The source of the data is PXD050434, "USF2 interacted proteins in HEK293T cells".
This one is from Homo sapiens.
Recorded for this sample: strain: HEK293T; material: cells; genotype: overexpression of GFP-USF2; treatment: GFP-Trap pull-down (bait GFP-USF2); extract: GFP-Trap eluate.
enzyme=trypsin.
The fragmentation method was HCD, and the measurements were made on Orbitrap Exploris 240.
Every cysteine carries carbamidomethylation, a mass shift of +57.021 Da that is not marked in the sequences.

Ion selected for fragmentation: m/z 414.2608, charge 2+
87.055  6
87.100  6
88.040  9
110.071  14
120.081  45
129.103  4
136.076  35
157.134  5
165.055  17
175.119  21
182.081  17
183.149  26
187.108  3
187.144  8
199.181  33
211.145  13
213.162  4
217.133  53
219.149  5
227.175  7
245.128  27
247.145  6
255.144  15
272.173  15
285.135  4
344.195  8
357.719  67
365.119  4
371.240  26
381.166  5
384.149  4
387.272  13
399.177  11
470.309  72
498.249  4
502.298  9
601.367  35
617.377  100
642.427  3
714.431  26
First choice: LPFVVPR 0.99
Modifications: none | Molecular formula: C41H66N10O8 | Monoisotopic mass: 826.5065 Da | Mass error: +0.6 ppm | Bonds covered: 6 of 6 | Species: Homo sapiens | Measured neutral mass: 826.507 Da | Order taken from the database: none
Annotation: 175.119 y1 | 272.173 y2 | 371.240 y3 | 470.309 y4 | 617.377 y5 | 714.431 y6 | 357.719 y6^2 | 211.145 b2 | 255.144 y2-NH3 | 183.149 a2 | 217.133 int. PF-CO | 219.149 int. FV-CO | 245.128 int. PF | 247.145 int. FV | 344.195 int. PFV | 120.081 immonium F